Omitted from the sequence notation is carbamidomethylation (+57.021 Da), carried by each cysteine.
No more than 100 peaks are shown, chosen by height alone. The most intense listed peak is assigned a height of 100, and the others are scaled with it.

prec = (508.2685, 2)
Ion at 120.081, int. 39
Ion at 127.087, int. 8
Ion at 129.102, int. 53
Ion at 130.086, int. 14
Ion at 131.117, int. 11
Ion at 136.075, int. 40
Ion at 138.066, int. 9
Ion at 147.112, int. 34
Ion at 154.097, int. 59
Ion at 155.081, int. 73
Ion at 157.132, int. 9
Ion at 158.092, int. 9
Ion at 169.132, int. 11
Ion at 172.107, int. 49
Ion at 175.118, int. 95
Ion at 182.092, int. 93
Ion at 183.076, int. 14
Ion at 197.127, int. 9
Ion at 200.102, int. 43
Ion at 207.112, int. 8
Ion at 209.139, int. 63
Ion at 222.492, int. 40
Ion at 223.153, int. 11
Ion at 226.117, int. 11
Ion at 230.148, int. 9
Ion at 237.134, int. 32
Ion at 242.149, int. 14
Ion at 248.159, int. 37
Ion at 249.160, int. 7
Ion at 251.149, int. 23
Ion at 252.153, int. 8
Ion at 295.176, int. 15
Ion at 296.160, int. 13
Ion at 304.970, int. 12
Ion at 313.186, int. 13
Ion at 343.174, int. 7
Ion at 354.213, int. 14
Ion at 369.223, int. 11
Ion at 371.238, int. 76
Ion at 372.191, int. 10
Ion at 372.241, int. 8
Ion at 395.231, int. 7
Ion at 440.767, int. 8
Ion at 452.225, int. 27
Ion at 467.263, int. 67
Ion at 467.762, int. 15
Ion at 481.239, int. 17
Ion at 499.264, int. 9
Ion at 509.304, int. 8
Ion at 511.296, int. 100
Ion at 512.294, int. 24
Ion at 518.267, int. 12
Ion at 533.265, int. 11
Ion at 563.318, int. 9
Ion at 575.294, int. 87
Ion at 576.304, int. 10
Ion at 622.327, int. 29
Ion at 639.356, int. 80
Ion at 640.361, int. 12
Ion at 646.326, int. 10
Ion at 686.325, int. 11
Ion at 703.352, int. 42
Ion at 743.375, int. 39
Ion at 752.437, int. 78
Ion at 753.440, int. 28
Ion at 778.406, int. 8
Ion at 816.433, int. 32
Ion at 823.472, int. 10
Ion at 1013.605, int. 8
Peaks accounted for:
158.092  y1-NH3
172.107  a2
175.118  y1
182.092  b2-H2O
183.076  b2-NH3
200.102  b2
295.176  b3-H2O
296.160  b3-NH3
313.186  b3
354.213  y3-NH3
371.238  y3
372.241  y3 isotope
481.239  b5-NH3
499.264  p-H2O++
511.296  y5-CH4SO
575.294  y5
639.356  y6-CH4SO
640.361  y6-CH4SO isotope
686.325  y6-NH3
703.352  y6
752.437  y7-CH4SO
753.440  y7-CH4SO isotope
816.433  y7
823.472  y8-CH4SO
Possible identities:
1. QALQGM[+15.9949]PVR	99%
Mass error: -5.5 ppm | Matched intensity: 50% | Bond coverage: 5 of 8 | Observed mass: 1014.522 Da

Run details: The sample was taken from Mus musculus. The peptides come from proteins digested with trypsin. Tandem mass spectra were obtained on Q Exactive HF by means of HCD fragmentation.